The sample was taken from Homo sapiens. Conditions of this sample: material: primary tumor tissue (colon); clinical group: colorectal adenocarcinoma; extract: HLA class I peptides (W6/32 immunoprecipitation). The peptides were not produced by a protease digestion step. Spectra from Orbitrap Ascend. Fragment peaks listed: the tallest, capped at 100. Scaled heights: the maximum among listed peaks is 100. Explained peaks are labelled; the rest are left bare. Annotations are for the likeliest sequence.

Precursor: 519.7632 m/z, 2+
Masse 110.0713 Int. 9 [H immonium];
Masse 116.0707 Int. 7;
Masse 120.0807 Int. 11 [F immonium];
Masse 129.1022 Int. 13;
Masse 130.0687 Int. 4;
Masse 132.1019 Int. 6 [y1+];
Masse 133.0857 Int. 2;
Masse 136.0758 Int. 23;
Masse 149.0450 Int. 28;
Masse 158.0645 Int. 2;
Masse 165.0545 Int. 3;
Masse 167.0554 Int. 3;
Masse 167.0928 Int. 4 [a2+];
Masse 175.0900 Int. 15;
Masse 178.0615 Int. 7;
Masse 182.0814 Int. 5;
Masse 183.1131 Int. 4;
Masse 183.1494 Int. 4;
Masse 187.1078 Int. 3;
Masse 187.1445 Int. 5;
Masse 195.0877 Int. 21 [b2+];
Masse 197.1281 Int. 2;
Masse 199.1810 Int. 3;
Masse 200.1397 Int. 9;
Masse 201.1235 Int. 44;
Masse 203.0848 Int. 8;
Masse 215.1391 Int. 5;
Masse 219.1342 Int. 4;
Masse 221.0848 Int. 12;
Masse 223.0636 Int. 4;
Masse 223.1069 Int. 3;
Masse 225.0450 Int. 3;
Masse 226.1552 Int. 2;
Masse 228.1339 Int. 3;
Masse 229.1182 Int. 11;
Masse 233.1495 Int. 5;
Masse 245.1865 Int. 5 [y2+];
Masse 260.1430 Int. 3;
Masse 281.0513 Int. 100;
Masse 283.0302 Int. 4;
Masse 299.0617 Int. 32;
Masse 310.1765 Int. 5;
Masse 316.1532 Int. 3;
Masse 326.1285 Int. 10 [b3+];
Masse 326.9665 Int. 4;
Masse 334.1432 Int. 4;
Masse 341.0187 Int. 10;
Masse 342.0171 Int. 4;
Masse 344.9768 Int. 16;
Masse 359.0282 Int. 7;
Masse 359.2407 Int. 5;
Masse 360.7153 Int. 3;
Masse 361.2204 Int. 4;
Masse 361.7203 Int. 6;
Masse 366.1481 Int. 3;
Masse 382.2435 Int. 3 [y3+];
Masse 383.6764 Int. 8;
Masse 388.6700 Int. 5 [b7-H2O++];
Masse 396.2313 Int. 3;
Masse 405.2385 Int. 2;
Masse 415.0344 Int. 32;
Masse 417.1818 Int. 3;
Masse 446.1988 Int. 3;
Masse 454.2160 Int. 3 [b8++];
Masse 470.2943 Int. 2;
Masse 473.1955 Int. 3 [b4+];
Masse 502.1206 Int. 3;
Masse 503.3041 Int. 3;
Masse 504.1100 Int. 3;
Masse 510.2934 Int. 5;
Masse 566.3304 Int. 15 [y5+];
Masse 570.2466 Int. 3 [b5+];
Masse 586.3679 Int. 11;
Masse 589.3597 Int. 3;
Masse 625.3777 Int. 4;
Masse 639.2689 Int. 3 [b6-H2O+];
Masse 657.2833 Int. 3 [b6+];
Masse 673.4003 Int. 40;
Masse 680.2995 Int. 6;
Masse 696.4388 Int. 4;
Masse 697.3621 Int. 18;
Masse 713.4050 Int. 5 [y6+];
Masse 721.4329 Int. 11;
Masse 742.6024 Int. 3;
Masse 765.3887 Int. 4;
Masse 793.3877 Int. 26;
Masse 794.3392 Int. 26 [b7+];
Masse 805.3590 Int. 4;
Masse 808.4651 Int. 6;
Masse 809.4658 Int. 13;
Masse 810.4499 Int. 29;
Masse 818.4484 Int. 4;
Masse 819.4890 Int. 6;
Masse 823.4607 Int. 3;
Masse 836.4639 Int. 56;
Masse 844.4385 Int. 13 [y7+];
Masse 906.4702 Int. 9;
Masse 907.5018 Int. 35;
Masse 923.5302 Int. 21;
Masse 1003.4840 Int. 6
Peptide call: GHMFPSHLL (90%)
Modifications: none
Formula: C48H71N13O11S
Mass error: +0.2 ppm
Bond coverage: 7 of 8
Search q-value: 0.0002
Protein: TBC1 domain family member 23 (TBC1D23, Q9NUY8)
Position in protein: 603-611
Observed mass: 1037.512 Da
Probable co-eluting peptide: MAYSNLLRA (2+), giving b2+ 203.0848, y3+ 359.2407, b3+ 366.1481, y5+ 586.3679, y6+ 673.4003, b7+ 793.3877, y7+ 836.4639, y8+ 907.5018